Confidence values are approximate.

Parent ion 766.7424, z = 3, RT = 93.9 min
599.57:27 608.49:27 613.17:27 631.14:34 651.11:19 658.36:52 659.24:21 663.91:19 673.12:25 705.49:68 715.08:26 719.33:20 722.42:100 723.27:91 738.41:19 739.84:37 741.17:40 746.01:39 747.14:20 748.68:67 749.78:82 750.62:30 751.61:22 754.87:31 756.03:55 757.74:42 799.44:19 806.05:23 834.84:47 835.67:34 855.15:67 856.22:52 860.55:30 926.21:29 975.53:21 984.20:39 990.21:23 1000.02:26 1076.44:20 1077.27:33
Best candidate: PHIDFSSIFTAVQPIIEEVR 0.30
Fragment matches: y13^2 757.74, b12^2 658.36, b13^2 722.42

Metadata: Proteolytic enzyme: trypsin. MS2 fragmentation method: CID. Fragment m/z values are accurate only to about 0.5.